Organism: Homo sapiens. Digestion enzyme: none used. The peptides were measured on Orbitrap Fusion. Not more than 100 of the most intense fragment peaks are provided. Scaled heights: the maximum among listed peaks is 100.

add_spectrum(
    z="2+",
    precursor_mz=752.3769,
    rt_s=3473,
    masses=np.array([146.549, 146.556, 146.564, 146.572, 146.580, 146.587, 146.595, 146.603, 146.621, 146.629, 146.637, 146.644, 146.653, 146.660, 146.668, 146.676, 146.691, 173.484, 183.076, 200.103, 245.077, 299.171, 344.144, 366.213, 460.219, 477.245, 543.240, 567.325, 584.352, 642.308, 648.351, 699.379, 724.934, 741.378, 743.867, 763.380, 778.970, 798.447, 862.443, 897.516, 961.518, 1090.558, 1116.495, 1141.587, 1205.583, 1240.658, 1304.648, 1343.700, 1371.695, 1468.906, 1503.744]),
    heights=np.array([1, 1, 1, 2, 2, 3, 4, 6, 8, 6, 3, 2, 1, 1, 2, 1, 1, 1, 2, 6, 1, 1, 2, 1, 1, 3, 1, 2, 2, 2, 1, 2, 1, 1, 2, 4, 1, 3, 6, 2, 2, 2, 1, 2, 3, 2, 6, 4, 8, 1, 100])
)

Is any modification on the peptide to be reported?
Yes, this peptide has oxidation on M10.

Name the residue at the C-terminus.
Asparagine (N).

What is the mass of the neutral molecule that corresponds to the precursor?
Neutral mass: 1502.739 Da; formula: (m/z − 1.00728) × 2.

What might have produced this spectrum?
AQVDEVVDIM(ox)RVN (prob. 99%)

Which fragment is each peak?
648.35 → y5
763.38 → y6
862.44 → y7
961.52 → y8
1090.56 → y9
1205.58 → y10
1304.65 → y11
200.10 → b2
299.17 → b3
543.24 → b5
642.31 → b6
741.38 → b7
1371.70 → b12
584.35 → y5-CH4SO
699.38 → y6-CH4SO
798.45 → y7-CH4SO
897.52 → y8-CH4SO
1141.59 → y10-CH4SO
1240.66 → y11-CH4SO
183.08 → b2-NH3
1343.70 → a12
743.87 → parent-NH3(2+)
1503.74 → parent
344.14 → int. VDE

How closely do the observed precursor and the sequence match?
By calculation the m/z is 752.3772, which means an error of -0.4 ppm.

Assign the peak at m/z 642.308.
mz=642.308; ion=b6; description=the first 6 residues (AQVDEV), charge 1+